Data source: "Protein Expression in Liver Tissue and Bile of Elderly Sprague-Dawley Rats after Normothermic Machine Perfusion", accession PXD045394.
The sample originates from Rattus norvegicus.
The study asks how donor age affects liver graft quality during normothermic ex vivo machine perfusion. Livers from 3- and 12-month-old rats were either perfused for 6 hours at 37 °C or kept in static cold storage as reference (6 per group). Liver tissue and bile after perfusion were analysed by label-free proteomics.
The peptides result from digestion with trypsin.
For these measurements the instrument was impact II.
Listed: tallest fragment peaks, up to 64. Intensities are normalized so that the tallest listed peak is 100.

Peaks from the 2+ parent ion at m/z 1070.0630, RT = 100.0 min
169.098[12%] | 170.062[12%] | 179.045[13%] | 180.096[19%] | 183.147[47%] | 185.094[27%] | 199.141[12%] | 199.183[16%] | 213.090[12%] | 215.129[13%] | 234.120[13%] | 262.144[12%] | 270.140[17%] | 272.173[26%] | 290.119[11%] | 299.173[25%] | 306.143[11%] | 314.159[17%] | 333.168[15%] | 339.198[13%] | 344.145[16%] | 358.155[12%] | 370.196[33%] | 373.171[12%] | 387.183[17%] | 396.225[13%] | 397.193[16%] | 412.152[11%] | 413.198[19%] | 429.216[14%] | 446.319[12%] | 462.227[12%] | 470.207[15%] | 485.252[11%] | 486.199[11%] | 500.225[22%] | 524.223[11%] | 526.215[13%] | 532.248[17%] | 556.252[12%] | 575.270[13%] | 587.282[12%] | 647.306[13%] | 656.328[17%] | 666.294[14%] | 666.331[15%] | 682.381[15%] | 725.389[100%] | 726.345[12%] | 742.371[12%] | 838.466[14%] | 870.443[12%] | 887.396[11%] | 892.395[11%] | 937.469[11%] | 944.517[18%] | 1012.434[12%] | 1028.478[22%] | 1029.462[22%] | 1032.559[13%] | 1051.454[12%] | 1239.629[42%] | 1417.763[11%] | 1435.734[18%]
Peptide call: DLTTELSWELIIPPEVQR
Probability correct: 0.60
Alternative assignments: none found
Precursor neutral mass: 2138.111 Da
What each peak is:
y6 725.39
b4-18 413.20
y7 838.47
b7-18 742.37